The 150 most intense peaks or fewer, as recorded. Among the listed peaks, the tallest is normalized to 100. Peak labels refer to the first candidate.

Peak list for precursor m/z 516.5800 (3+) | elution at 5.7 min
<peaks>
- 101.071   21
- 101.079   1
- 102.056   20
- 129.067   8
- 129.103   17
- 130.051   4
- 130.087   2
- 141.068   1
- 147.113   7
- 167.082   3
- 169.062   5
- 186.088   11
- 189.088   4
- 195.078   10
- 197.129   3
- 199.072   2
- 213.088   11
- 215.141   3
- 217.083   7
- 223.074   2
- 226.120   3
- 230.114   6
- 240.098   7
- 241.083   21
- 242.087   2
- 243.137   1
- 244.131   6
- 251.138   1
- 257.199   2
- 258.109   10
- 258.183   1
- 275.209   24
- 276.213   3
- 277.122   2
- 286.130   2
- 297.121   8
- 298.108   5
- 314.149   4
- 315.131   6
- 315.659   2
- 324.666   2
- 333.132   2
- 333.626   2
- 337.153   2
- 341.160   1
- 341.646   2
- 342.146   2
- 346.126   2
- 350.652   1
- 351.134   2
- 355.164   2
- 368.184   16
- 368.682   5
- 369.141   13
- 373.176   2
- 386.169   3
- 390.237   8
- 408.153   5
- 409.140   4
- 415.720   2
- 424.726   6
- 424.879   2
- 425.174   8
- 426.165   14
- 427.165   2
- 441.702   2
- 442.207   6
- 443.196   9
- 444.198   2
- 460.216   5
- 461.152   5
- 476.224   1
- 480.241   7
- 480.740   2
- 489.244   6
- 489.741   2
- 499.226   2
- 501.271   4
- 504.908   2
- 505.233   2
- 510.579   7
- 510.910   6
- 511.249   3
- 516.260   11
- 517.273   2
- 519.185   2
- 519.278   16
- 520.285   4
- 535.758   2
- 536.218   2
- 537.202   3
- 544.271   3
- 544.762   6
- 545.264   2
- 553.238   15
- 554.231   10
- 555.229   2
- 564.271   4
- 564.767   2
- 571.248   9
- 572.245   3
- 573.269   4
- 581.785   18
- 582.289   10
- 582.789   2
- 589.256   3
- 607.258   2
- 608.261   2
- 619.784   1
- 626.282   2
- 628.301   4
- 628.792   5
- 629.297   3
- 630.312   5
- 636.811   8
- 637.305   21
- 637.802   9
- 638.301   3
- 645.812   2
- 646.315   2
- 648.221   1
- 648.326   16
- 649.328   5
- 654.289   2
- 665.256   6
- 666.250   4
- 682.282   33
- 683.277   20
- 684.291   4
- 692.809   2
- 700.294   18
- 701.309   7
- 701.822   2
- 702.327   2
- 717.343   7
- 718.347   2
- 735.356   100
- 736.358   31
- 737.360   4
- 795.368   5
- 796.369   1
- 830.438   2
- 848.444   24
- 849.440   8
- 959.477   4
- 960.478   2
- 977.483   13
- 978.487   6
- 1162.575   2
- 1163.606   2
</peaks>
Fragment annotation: 147.113 y1 +K, 275.209 y2 +K, 390.237 y3 +D, 519.278 y4 +E, 648.326 y5 +E, 324.666 y5²⁺, 735.356 y6 +S, 368.184 y6²⁺, 848.444 y7 +I, 424.726 y7²⁺, 977.483 y8 +E, 489.244 y8²⁺, 1162.575 y10 +GQ, 581.785 y10²⁺, 645.812 y11²⁺ +Q, 258.109 b2 +QE, 386.169 b3 +Q, 443.196 b4 +G, 571.248 b5 +Q, 700.294 b6 +E, 701.309 b12²⁺, 129.103 y1-H2O, 130.087 y1-NH3, 257.199 y2-H2O, 258.183 y2-NH3, 501.271 y4-H2O, 251.138 y4-H2O²⁺, 630.312 y5-H2O, 315.659 y5-H2O²⁺, 717.343 y6-H2O, 830.438 y7-H2O, 415.720 y7-H2O²⁺, 959.477 y8-H2O, 480.241 y8-H2O²⁺, 544.271 y9-H2O²⁺, 544.762 y9-NH3²⁺, 573.269 y10-NH3²⁺, 636.811 y11-H2O²⁺, 637.305 y11-NH3²⁺, 701.822 y12-NH3²⁺, 240.098 b2-H2O, 241.083 b2-NH3, 369.141 b3-NH3, 425.174 b4-H2O, 426.165 b4-NH3, 553.238 b5-H2O, 554.231 b5-NH3, 682.282 b6-H2O, 683.277 b6-NH3, 795.368 b7-H2O, 692.809 b12-NH3²⁺, 101.071 a1, 230.114 a2, 510.579 precursor-H2O³⁺, 186.088 internal QG, 189.088 internal SE-CO, 199.072 internal SE-H2O, 215.141 internal EI-CO, 217.083 internal SE, 243.137 internal EI, 244.131 internal DK, 297.121 internal EQG-H2O, 314.149 internal QGQ, 315.131 internal EQG, 346.126 internal SEE, 355.164 internal EDK-H2O, 373.176 internal EDK, 461.152 internal SEED, 102.056 imm E, 242.087 b2-NH3 isotope, 276.213 y2 isotope, 368.682 y6²⁺ isotope, 427.165 b4-NH3 isotope, 444.198 b4 isotope, 480.740 y8-H2O²⁺ isotope, 510.910 precursor-H2O³⁺ isotope, 511.249 precursor-H2O³⁺ 2nd isotope, 520.285 y4 isotope, 545.264 y9-NH3²⁺ isotope, 582.289 y10²⁺ isotope, 582.789 y10²⁺ 2nd isotope, 637.802 y11-NH3²⁺ isotope, 638.301 y11-NH3²⁺ 2nd isotope, 646.315 y11²⁺ isotope, 649.328 y5 isotope, 702.327 y12-NH3²⁺ isotope, 718.347 y6-H2O isotope, 736.358 y6 isotope, 737.360 y6 2nd isotope, 796.369 b7-H2O isotope, 849.440 y7 isotope, 960.478 y8-H2O isotope, 978.487 y8 isotope
Candidate: QEQGQEISEEDKK (99%)
Modified residues: none; Backbone bonds with an ion: 11 of 12; Protein match: Control of competence regulator ComK, YlbF/YmcA (DEACI_2602, A0A8S0WZF5); Position in protein: 59-71

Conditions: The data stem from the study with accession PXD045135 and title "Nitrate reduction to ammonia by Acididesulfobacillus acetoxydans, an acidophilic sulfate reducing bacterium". Origin (species): Acididesulfobacillus acetoxydans. Sample details: strain: DSM 29876; material: cells; medium: anoxic basal medium with glycerol and yeast extract; time: mid-exponential phase; treatment: nitrate as electron acceptor (20 mM nitrate). Cleaved with trypsin. MS2 spectra: HCD, acquired on Orbitrap Exploris 480.